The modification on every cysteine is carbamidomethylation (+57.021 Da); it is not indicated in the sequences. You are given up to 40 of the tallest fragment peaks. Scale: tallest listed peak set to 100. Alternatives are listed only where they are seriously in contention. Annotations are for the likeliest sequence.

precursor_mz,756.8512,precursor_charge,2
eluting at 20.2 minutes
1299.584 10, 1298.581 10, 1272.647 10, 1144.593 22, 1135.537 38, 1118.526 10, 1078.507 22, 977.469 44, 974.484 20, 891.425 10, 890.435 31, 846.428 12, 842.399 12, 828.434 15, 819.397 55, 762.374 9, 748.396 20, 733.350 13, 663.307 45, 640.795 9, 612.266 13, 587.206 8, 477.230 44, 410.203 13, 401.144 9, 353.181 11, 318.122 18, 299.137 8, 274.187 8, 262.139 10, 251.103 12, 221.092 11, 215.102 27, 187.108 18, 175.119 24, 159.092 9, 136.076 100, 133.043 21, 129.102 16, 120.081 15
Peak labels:
262.14,y2 +DK
477.23,y4 +SQ
663.31,y5 +W
762.37,y6 +V
819.40,y7 +G
410.20,y7²⁺
890.44,y8 +A
977.47,y9 +S
1078.51,y10 +T
1135.54,y11 +G
215.10,b2 +VD
129.10,y1-H2O
640.80,y12-H2O²⁺
187.11,a2
221.09,int(YG)
136.08,Y immonium
159.09,W immonium
Interpretation: VDYGTSAGVWSQDK
Confidence in the match: 0.99
PTMs: none; Calculated monoisotopic mass: 1511.6892 Da; Intensity explained: 62%; Protein match: YTH domain-containing family protein 1 (YTHDF1, Q9BYJ9); Location: 456-469; Residues whose order the peaks leave open: V1-D2, S11-Q12, D13-K14

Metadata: Sample origin: Homo sapiens. The peptide ions were fragmented by HCD.